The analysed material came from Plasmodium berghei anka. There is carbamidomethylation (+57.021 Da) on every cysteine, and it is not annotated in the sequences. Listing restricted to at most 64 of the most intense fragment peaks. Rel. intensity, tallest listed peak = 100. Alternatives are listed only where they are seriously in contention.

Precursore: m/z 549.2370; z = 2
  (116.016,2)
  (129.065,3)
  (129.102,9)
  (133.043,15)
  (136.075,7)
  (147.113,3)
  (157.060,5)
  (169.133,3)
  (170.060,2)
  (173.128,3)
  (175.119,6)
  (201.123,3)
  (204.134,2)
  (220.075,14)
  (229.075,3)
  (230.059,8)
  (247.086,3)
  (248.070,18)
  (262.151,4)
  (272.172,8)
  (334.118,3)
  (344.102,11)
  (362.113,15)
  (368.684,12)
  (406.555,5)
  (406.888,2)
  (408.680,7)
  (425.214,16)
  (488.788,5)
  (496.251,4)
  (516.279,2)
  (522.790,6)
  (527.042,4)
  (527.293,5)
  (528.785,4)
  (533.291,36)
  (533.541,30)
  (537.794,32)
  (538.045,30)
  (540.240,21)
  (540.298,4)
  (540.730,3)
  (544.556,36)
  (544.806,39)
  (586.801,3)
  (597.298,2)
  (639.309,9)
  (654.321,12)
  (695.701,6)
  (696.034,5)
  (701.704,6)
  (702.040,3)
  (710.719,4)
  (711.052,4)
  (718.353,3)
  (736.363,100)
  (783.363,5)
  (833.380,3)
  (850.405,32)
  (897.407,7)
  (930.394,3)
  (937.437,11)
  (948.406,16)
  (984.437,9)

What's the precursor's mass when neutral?
A neutral mass of 1096.459 Da follows from (m/z − 1.00728) × 2.

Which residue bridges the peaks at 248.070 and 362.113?
A difference of 114.043 is observed; it matches asparagine (N), residue mass 114.043.

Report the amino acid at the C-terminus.
The residue is arginine (R).

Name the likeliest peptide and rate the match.
1. CSNPVDYSR (confident)

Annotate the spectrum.
y6: 736.363
y7: 850.405
y4: 540.240
b2: 248.070
y3: 425.214
b3: 362.113
a1: 133.043
a2: 220.075
y6^2: 368.684
y8: 937.437
b3-18: 344.102
y5: 639.309
b2-18: 230.059
imm(Y): 136.075
y1: 175.119
y2: 262.151
parent-17^2: 540.730
y6-18: 718.353
y7-17: 833.380
a3: 334.118